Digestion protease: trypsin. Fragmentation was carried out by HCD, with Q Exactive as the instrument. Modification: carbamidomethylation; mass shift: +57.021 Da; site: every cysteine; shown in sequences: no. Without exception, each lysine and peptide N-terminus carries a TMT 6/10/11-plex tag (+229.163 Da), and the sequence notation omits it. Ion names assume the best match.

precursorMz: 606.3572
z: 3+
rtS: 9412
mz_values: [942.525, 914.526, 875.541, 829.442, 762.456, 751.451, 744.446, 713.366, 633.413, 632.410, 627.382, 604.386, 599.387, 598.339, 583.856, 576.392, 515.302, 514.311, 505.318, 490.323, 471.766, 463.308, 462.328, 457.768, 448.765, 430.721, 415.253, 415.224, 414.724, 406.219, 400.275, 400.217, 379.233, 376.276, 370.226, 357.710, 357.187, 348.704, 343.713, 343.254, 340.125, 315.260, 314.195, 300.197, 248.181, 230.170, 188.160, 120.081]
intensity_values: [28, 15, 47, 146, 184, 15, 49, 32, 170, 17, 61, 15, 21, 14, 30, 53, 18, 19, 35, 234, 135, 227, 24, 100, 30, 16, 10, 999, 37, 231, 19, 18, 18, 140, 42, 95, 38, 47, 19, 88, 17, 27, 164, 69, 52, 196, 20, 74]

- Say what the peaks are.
  376.28 y1 +K, 463.31 y2 +S, 576.39 y3 +L, 633.41 y4 +G, 762.46 y5 +E, 875.54 y6 +I, 343.25 b1 +L, 490.32 b2 +F, 627.38 b3 +H, 314.20 b3^2, 357.71 b4^2 +S, 829.44 b5 +D, 415.22 b5^2, 942.53 b6 +L, 471.77 b6^2, 744.45 y5-18, 348.70 b4-18^2, 406.22 b5-18^2, 315.26 a1, 462.33 a2, 599.39 a3, 914.53 a6, 340.13 int(HSD), 120.08 immonium F, 230.17 cleaved tag

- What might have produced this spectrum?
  {"LFHSDLIEGLSK": 0.99}

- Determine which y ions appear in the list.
  y1, y2, y3, y4, y5 and y6.